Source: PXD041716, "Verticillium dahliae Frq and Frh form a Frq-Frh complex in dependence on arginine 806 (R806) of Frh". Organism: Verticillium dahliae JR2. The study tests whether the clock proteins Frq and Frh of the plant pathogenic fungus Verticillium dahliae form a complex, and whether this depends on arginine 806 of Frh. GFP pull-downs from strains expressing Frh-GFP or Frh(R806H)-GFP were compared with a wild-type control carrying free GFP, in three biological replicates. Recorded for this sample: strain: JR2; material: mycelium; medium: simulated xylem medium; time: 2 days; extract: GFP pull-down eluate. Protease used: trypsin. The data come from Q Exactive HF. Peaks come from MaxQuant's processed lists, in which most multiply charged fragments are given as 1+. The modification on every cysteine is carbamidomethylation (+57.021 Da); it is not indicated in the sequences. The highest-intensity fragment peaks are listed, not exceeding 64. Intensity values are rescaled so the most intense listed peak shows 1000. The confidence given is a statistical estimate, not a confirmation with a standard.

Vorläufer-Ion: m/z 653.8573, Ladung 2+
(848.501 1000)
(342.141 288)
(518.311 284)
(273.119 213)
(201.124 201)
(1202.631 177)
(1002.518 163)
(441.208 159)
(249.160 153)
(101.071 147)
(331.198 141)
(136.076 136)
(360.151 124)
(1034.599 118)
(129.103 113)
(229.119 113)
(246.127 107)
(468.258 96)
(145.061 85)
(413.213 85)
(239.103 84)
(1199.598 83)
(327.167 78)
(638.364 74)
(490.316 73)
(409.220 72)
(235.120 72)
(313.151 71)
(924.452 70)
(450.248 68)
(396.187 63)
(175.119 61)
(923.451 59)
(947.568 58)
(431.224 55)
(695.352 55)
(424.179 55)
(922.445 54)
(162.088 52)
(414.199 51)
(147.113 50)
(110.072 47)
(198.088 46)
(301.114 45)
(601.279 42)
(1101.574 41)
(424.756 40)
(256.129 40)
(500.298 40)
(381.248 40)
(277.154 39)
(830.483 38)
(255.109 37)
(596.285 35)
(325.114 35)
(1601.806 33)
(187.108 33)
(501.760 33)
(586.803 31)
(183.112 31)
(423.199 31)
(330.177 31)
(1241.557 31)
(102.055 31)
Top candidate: SGQSVPIGIHPSK
Match confidence: 99%
Calculated monoisotopic mass: 1305.7041 Da | Mass error: -3.1 ppm | Bond coverage: 8 of 12 | Species: Verticillium dahliae | Observed mass: 1305.700 Da
Identified fragments:
- y8, 848.501
- b4-H2O, 342.141
- int(PIGIH), 518.311
- b3, 273.119
- b5-H2O, 441.208
- imm. Q, 101.071
- y3, 331.198
- b4, 360.151
- y10, 1034.599
- y1-H2O, 129.103
- y4, 468.258
- b2, 145.061
- y6, 638.364
- int(HP), 235.120
- y4-H2O, 450.248
- y9, 947.568
- y1, 147.113
- imm. H, 110.072
- y8++, 424.756
- int(PIGI), 381.248
- y8-H2O, 830.483
- b3-H2O, 255.109
- int(SV), 187.108